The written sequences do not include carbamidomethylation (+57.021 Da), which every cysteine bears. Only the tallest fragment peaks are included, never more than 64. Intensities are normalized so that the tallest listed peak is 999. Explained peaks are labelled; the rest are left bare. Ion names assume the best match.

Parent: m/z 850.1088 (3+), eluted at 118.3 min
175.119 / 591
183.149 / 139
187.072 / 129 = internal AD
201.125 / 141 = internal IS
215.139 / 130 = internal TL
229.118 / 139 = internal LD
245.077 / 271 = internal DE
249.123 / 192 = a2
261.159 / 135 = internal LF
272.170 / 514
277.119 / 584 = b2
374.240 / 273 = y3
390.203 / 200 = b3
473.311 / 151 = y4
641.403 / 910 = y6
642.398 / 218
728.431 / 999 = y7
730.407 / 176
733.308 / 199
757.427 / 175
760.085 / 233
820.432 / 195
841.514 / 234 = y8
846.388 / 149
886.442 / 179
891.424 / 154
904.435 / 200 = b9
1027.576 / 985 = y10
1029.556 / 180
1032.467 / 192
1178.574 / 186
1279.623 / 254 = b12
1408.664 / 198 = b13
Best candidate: FELADGGTLFLDEIGEISPAVQVK (high)
Modified residues: none
Molecular formula: C116H182N26O38
Theoretical neutral mass: 2547.3108 Da
Precursor error: -2.5 ppm
Explained intensity: 64%
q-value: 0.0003
Measured neutral mass: 2547.305 Da

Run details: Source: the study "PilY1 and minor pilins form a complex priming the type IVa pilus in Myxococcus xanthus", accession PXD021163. The sample material stems from Myxococcus xanthus DK 1622. Sample details: strain: DK1622 derivative. Digestion protease: trypsin. Analysis was carried out on Q Exactive.